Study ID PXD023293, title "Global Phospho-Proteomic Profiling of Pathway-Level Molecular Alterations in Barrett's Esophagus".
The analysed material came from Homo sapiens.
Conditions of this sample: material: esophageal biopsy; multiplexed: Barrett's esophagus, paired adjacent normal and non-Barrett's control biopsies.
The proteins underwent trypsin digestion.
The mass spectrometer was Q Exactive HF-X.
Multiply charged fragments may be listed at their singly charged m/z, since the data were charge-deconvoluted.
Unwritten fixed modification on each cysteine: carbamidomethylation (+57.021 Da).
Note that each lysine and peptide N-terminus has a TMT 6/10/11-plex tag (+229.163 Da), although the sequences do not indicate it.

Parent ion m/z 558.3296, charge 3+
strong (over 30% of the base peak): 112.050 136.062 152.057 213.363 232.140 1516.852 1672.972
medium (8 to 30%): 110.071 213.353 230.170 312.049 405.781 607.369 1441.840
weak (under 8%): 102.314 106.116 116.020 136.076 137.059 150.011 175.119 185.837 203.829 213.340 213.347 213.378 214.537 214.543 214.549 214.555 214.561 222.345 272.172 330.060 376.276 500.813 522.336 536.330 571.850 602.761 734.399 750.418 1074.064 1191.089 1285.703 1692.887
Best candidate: IKENGAAALDGR 0.90
Formula: C66[13C]8H127N19[15N]2O22; Precursor error: -0.2 ppm; Intensity explained: 25%; Cleavages seen: 6 of 11; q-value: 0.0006; Source protein: Synaptojanin-2-binding protein (SYNJ2BP, P57105); Protein's organism: Homo sapiens; Measured neutral mass: 1671.967 Da; Residues whose order the peaks leave open: I1-G5, L9-D10
Fragment annotation: 175.12 y1, 230.17 cleaved tag, 232.14 y2, 500.81 b5++, 536.33 b6++, 571.85 b7++, 607.37 b8++, 1441.84 b10, 1672.97 prec